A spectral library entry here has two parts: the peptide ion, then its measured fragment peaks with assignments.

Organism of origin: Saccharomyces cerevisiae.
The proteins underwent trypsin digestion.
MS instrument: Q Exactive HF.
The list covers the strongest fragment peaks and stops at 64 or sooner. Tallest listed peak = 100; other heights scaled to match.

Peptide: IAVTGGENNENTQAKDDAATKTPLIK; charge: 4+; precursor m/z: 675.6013
186.132 (rel. 18),
187.071 (rel. 20) = int(GE),
201.123 (rel. 38) = int(VT),
211.144 (rel. 24) = int(PL),
216.098 (rel. 30) = int(NT),
226.082 (rel. 10) = int(EN-H2O),
239.175 (rel. 21),
244.093 (rel. 24) = int(EN),
244.129 (rel. 33) = int(KD),
260.197 (rel. 33) = y2,
272.157 (rel. 14),
284.196 (rel. 29) = b3,
312.191 (rel. 11) = int(TPL),
315.166 (rel. 15) = int(AKD),
324.227 (rel. 11) = int(PLI),
344.172 (rel. 13),
345.138 (rel. 14) = int(ENT),
358.131 (rel. 14),
385.245 (rel. 10) = b4,
430.194 (rel. 10) = int(AKDD),
441.181 (rel. 11),
458.214 (rel. 12),
470.334 (rel. 100) = y4,
471.802 (rel. 22) = y9++,
553.371 (rel. 11) = y5-H2O,
556.200 (rel. 11),
571.381 (rel. 41) = y5,
584.195 (rel. 10),
650.878 (rel. 20) = y12++,
657.343 (rel. 12),
658.330 (rel. 14),
677.375 (rel. 27),
686.399 (rel. 24) = y13++,
699.476 (rel. 22) = y6,
741.414 (rel. 9) = y14-H2O++,
741.914 (rel. 17) = y14-NH3++,
750.421 (rel. 10) = y14++,
753.711 (rel. 10),
766.712 (rel. 20),
772.388 (rel. 16) = y22+++,
800.389 (rel. 11),
800.525 (rel. 34) = y7,
800.734 (rel. 19),
800.940 (rel. 19),
806.073 (rel. 14) = y23+++,
849.463 (rel. 20) = y16-NH3++,
857.971 (rel. 41) = y16++,
871.562 (rel. 27) = y8,
913.486 (rel. 12) = y17-H2O++,
913.987 (rel. 16) = y17-NH3++,
922.492 (rel. 23) = y17++,
942.599 (rel. 20) = y9,
970.998 (rel. 10) = y18-NH3++,
979.514 (rel. 31) = y18++,
1028.021 (rel. 16) = y19-NH3++,
1036.533 (rel. 41) = y19++,
1057.641 (rel. 15),
1058.619 (rel. 10),
1158.075 (rel. 24) = y22++,
1172.649 (rel. 28) = y11,
1208.598 (rel. 11) = y23++,
1209.115 (rel. 14),
1300.763 (rel. 13),
1371.784 (rel. 13) = y13
Match confidence: 99%

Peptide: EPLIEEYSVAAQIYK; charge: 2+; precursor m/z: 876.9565
129.102 (rel. 52) = y1-H2O,
130.086 (rel. 14) = y1-NH3,
136.076 (rel. 35) = Imm-Y,
147.113 (rel. 33) = y1,
159.091 (rel. 24),
175.119 (rel. 11),
181.097 (rel. 21),
183.149 (rel. 38) = int(PL-CO),
199.107 (rel. 28) = a2,
199.180 (rel. 99) = int(LI-CO),
200.102 (rel. 17) = int(AQ),
207.113 (rel. 12),
209.091 (rel. 32) = b2-H2O,
211.143 (rel. 39) = int(PL),
215.138 (rel. 12) = int(IE-CO),
227.102 (rel. 19) = b2,
227.175 (rel. 15) = int(LI),
242.149 (rel. 15) = int(QI),
243.132 (rel. 31) = int(IE),
244.165 (rel. 21),
249.160 (rel. 13) = int(IY-CO),
259.091 (rel. 25) = int(EE),
271.140 (rel. 28) = int(AAQ),
277.153 (rel. 14) = int(IY),
294.181 (rel. 73),
310.175 (rel. 52) = y2,
311.174 (rel. 11),
322.175 (rel. 29) = b3-H2O,
339.200 (rel. 17),
340.186 (rel. 27) = b3,
341.218 (rel. 54),
356.223 (rel. 11),
372.175 (rel. 19) = int(IEE),
384.223 (rel. 11) = int(AAQI),
407.265 (rel. 100),
423.261 (rel. 23) = y3,
435.259 (rel. 45) = b4-H2O,
453.269 (rel. 17) = b4,
457.241 (rel. 11),
466.229 (rel. 11),
478.277 (rel. 14),
533.307 (rel. 10) = y4-H2O,
534.291 (rel. 15) = y4-NH3,
551.319 (rel. 28) = y4,
564.303 (rel. 27) = b5-H2O,
582.312 (rel. 16) = b5,
590.240 (rel. 14),
622.356 (rel. 39) = y5,
661.278 (rel. 12),
693.399 (rel. 38) = y6,
694.387 (rel. 11),
750.324 (rel. 11),
764.366 (rel. 15),
792.462 (rel. 20) = y7,
879.495 (rel. 44) = y8,
911.425 (rel. 12),
989.543 (rel. 31),
1012.478 (rel. 11),
1042.554 (rel. 38) = y9,
1083.520 (rel. 11),
1171.596 (rel. 36) = y10,
1282.621 (rel. 11) = y11-H2O,
1300.642 (rel. 54) = y11,
1413.714 (rel. 14) = y12
Match confidence: 99%

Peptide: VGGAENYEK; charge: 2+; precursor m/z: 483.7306
70.065 (rel. 28),
72.081 (rel. 100) = Imm-V,
74.060 (rel. 6),
83.061 (rel. 2),
84.045 (rel. 6) = Imm-E-H2O,
84.081 (rel. 20) = Imm-K-NH3,
86.060 (rel. 2),
86.097 (rel. 27),
87.056 (rel. 3) = Imm-N,
95.061 (rel. 2),
101.071 (rel. 5) = int(GA-CO),
102.055 (rel. 7) = Imm-E,
110.071 (rel. 20),
112.087 (rel. 4),
113.071 (rel. 3),
116.071 (rel. 2),
120.081 (rel. 4),
125.071 (rel. 2),
126.091 (rel. 2),
127.087 (rel. 3),
128.070 (rel. 3),
129.066 (rel. 3) = int(GA),
129.102 (rel. 26) = a2,
130.086 (rel. 10) = y1-NH3,
131.081 (rel. 2),
136.076 (rel. 10) = Imm-Y,
141.066 (rel. 2),
147.113 (rel. 10) = y1,
155.081 (rel. 9),
157.097 (rel. 11) = b2,
158.091 (rel. 2),
167.081 (rel. 2),
169.133 (rel. 6),
171.113 (rel. 4),
173.092 (rel. 3) = int(AE-CO),
173.128 (rel. 3),
175.119 (rel. 19),
183.076 (rel. 5) = int(AE-H2O),
183.149 (rel. 2),
185.164 (rel. 2),
186.087 (rel. 2) = int(GGA),
189.123 (rel. 4),
197.128 (rel. 4),
201.085 (rel. 2) = int(AE),
211.143 (rel. 2),
214.118 (rel. 3) = b3,
226.118 (rel. 2),
240.134 (rel. 2),
258.144 (rel. 3) = y2-H2O,
276.155 (rel. 3) = y2,
354.212 (rel. 3),
380.731 (rel. 2),
382.728 (rel. 3),
394.729 (rel. 4),
439.223 (rel. 7) = y3,
462.230 (rel. 2),
467.297 (rel. 3),
553.261 (rel. 4) = y4,
567.327 (rel. 3),
568.331 (rel. 4),
682.302 (rel. 3) = y5,
764.450 (rel. 7),
810.358 (rel. 3) = y7,
867.384 (rel. 9) = y8
Match confidence: 99%

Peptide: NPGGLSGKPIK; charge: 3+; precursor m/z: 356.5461
74.061 (rel. 13) = y1++,
84.045 (rel. 4),
84.081 (rel. 61) = Imm-K-NH3,
86.097 (rel. 66) = Imm-L/I,
87.056 (rel. 30) = a1,
91.058 (rel. 3),
110.072 (rel. 4),
120.081 (rel. 21),
125.035 (rel. 3),
127.087 (rel. 3),
128.107 (rel. 5),
129.102 (rel. 100) = y1-H2O,
130.086 (rel. 27) = y1-NH3,
136.076 (rel. 5),
143.118 (rel. 6),
147.113 (rel. 44) = y1,
155.081 (rel. 7),
175.119 (rel. 11),
179.128 (rel. 10) = y3++,
183.114 (rel. 4),
183.149 (rel. 26),
184.109 (rel. 5) = a2,
186.124 (rel. 13),
195.076 (rel. 5) = b2-NH3,
210.123 (rel. 3),
211.144 (rel. 14),
212.103 (rel. 12) = b2,
222.087 (rel. 12),
229.155 (rel. 3),
233.166 (rel. 3),
235.071 (rel. 11),
238.118 (rel. 4),
250.083 (rel. 4),
260.197 (rel. 12) = y2,
273.155 (rel. 5) = int(SGK),
285.010 (rel. 3),
286.010 (rel. 6),
289.508 (rel. 21),
290.146 (rel. 4),
297.193 (rel. 8),
310.102 (rel. 4),
315.203 (rel. 20) = y6++,
318.530 (rel. 7) = y10+++,
321.859 (rel. 10),
325.150 (rel. 8),
325.187 (rel. 5) = int(PGGL),
335.170 (rel. 7),
339.238 (rel. 4) = y3-H2O,
345.193 (rel. 13),
371.744 (rel. 3) = y7++,
377.182 (rel. 4),
405.177 (rel. 5),
419.188 (rel. 4),
428.767 (rel. 7) = y9++,
433.759 (rel. 39),
447.756 (rel. 5),
483.293 (rel. 5),
485.345 (rel. 3) = y4,
492.210 (rel. 3),
542.368 (rel. 9) = y5,
566.256 (rel. 4) = b7-NH3,
576.242 (rel. 9),
629.398 (rel. 17) = y6,
856.520 (rel. 3) = y9
Match confidence: 99%